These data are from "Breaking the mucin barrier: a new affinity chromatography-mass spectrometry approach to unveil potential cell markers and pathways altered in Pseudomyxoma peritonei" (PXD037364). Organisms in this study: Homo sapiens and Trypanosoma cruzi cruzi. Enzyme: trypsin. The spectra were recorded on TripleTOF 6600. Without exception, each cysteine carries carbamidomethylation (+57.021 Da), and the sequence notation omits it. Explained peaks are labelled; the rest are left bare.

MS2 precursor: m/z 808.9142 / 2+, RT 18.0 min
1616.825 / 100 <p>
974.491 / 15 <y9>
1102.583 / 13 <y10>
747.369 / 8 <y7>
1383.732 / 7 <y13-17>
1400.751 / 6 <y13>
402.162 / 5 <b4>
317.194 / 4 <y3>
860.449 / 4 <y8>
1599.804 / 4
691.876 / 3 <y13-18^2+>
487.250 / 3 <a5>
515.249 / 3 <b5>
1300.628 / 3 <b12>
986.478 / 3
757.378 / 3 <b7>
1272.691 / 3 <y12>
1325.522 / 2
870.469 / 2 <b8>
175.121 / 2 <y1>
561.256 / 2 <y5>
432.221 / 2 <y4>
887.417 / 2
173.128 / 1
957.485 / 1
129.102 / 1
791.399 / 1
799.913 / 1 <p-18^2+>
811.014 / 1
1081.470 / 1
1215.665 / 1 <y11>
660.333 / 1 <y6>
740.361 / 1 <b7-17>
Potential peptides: {"TDQGIKNLSVEDAAR": 0.99}
Chemical formula: C66H113N21O26
Calculated monoisotopic mass: 1615.8166 Da
Precursor error: -1.7 ppm
Share of listed intensity explained: 91%
Backbone bonds with an ion: 12 of 14
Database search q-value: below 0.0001
Stretches of unproven order: T1-D2